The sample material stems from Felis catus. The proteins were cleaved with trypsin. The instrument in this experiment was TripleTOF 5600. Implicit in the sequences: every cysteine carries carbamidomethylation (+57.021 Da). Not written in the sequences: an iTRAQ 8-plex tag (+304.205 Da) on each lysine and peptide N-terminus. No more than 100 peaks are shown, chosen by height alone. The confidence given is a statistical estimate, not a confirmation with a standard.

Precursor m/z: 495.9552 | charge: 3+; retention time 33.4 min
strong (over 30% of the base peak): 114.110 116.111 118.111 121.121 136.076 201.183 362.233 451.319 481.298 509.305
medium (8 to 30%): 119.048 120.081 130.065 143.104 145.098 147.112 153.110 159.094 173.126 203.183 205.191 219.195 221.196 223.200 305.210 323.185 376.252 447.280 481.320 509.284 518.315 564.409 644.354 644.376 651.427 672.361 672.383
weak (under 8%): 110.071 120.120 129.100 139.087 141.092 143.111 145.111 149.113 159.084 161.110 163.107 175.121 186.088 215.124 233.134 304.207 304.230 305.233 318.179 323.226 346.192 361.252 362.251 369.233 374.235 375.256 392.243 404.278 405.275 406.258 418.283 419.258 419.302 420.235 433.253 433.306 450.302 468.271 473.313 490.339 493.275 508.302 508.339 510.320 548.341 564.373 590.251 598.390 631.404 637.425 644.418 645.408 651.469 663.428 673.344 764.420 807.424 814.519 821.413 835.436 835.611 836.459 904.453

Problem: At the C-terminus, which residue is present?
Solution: Lysine (K).

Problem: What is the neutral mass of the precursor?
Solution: 1484.844 Da, the result of (m/z minus 1.00728) times 3.

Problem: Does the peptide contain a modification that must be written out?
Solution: No modification to report.

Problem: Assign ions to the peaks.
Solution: y(1) +K 451.319, y(2) +L 564.409, y(3) +S 651.427, b(1) +G 362.233, b(2) +F 509.305, b(3) +Y 672.361, b(4) +Y 835.436, y(1)-H2O 433.306, b(5)-H2O 904.453, a(3) 644.376, imm(Y) 136.076, reporter 114.110, reporter 116.111, reporter 118.111, reporter 120.120, reporter 121.121

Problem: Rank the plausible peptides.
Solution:
* GFYYSLK [almost certain, 98%]

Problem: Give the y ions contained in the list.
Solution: y1, y2 and y3.

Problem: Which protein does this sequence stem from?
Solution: Fibrinogen C-terminal domain-containing protein (MFAP4, A0ABI8A1L0), residues 369 to 375.